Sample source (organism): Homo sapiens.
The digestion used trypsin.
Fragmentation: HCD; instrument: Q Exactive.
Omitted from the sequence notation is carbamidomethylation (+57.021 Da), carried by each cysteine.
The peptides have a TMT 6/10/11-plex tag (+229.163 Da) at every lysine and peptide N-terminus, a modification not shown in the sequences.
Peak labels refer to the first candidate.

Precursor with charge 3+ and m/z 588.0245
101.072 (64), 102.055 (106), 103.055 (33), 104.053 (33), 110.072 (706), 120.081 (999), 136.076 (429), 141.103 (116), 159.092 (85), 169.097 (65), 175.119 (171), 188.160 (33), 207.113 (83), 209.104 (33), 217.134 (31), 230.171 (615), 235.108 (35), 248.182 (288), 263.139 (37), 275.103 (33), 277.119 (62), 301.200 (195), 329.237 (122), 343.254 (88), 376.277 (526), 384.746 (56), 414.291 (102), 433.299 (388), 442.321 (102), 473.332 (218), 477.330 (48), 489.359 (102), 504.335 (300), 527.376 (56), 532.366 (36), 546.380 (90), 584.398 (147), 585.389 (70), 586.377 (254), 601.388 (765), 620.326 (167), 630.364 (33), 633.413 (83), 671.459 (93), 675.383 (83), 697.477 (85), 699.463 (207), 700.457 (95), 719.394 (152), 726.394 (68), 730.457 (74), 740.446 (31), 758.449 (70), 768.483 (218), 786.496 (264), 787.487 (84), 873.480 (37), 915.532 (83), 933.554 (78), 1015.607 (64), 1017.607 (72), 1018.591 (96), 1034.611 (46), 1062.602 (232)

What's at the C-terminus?
It is lysine (K).

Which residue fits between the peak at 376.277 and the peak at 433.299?
The step is 57.022; glycine (G) has residue mass 57.021 and matches it.

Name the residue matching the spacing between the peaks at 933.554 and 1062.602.
The spacing comes out at 129.048. That corresponds to glutamate (E), residue mass 129.043.

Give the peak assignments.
{"376.28": "y1", "433.30": "y2", "504.34": "y3", "601.39": "y4", "301.20": "y4++", "700.46": "y5", "329.24": "b1", "442.32": "b2", "586.38": "b4", "699.46": "b5", "786.50": "b6", "933.55": "b7", "1062.60": "b8", "768.48": "b6-H2O", "1034.61": "a8", "141.10": "PA-CO internal", "169.10": "PA internal", "207.11": "SF-CO internal", "235.11": "SF internal", "277.12": "FE internal", "102.06": "immonium E", "120.08": "immonium F", "230.17": "cleaved tag"}

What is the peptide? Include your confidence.
VLSGISFEVPAGK, 99%